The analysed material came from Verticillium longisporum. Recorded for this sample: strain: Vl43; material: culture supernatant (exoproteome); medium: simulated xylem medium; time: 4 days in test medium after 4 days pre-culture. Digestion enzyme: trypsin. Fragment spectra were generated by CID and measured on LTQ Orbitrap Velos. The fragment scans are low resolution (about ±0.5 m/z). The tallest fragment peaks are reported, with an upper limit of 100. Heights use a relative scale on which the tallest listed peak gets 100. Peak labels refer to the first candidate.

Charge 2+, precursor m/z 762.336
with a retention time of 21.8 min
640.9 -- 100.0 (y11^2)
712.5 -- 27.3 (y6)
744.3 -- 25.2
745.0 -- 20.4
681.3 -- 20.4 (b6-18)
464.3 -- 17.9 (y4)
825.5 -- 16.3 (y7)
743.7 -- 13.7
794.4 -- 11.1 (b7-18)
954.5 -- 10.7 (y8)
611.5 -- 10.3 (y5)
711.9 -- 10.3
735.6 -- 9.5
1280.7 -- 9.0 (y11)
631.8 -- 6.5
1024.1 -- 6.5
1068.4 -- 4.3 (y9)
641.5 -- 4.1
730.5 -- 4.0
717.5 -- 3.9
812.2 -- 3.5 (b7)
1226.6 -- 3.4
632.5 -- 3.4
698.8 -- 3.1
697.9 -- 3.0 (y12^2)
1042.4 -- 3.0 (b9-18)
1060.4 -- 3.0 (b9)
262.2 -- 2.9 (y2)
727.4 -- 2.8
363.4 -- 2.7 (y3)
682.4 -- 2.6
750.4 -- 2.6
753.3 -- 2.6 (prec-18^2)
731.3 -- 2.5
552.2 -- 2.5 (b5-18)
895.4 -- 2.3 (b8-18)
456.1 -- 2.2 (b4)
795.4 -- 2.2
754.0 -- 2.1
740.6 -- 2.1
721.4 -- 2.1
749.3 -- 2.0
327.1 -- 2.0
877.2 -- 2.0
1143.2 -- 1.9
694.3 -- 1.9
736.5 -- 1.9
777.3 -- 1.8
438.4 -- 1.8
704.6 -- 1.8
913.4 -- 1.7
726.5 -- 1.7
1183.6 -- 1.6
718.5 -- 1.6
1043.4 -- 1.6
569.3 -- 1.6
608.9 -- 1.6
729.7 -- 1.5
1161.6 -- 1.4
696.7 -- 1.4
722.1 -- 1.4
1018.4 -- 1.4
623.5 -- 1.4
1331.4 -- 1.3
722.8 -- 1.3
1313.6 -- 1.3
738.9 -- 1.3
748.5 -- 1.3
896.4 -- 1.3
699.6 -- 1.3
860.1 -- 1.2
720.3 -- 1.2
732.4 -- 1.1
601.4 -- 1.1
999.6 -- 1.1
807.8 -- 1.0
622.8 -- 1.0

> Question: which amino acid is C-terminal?
R = arginine.

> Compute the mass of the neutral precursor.
Neutral mass: 1522.657 Da; formula: (m/z − 1.00728) × 2.

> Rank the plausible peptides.
ENPDNEITM[+15.9949]TTSR 99%